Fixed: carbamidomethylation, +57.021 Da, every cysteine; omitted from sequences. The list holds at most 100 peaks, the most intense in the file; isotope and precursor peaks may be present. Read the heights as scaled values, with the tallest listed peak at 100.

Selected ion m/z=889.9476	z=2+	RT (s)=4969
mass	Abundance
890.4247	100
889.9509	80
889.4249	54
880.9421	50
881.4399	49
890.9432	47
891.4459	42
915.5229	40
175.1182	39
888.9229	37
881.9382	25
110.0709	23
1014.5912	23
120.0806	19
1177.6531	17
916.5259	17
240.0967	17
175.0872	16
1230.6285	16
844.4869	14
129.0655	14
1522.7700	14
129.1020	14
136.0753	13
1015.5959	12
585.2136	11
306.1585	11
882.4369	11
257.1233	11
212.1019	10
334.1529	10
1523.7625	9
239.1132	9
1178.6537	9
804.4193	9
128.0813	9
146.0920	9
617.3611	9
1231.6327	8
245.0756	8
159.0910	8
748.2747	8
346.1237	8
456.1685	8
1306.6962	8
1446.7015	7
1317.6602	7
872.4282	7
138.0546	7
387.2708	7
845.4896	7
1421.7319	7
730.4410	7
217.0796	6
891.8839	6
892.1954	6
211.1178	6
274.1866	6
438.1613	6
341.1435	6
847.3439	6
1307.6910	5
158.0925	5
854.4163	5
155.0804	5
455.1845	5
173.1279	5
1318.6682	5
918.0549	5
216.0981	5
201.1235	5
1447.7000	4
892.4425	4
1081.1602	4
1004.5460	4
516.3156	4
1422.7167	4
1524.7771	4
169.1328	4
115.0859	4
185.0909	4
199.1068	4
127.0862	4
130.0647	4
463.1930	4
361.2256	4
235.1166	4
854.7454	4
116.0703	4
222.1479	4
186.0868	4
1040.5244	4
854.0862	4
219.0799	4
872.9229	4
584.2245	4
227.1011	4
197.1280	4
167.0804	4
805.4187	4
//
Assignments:
m/z 175.1182: y1
m/z 274.1866: y2
m/z 387.2708: y3
m/z 516.3156: y4
m/z 617.3611: y5
m/z 730.4410: y6
m/z 844.4869: y7
m/z 915.5229: y8
m/z 1014.5912: y9
m/z 1177.6531: y10
m/z 1306.6962: y11
m/z 1421.7319: y12
m/z 1522.7700: y13
m/z 257.1233: b2
m/z 158.0925: y1-NH3
m/z 239.1132: b2-H2O
m/z 240.0967: b2-NH3
m/z 341.1435: b3-NH3
m/z 455.1845: b4-H2O
m/z 456.1685: b4-NH3
m/z 584.2245: b5-H2O
m/z 585.2136: b5-NH3
m/z 748.2747: b6-NH3
m/z 847.3439: b7-NH3
m/z 880.9421: precursor-H2O^2+
m/z 889.9509: precursor^2+
m/z 186.0868: internal AN
m/z 217.0796: internal TD
m/z 245.0756: internal DE
m/z 346.1237: internal TDE
m/z 136.0753: immonium Y
m/z 845.4896: y7 M+1
m/z 881.4399: precursor-H2O^2+ M+1
m/z 881.9382: precursor-H2O^2+ M+2
m/z 882.4369: precursor-H2O^2+ M+3
m/z 916.5259: y8 M+1
m/z 1015.5959: y9 M+1
m/z 1178.6537: y10 M+1
m/z 1307.6910: y11 M+1
m/z 1523.7625: y13 M+1
m/z 1524.7771: y13 M+2
Rank 1: QQTDEYVANLTELVR
Reliability: very strong, 99%
Modified residues: none; Elemental formula: C76H123N21O28; Monoisotopic mass: 1777.8846 Da; Intensity explained: 48%; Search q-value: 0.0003; From protein: SWI/SNF-related matrix-associated actin-dependent regulator of chromatin subfamily A member 4 (SMARCA4, P51532); Protein's organism: Homo sapiens; Neutral mass: 1777.881 Da; Order not fixed by the main ion series: none

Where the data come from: Sample: Homo sapiens. Digestion protease: trypsin. The spectra come from Q Exactive, and fragmentation was by HCD.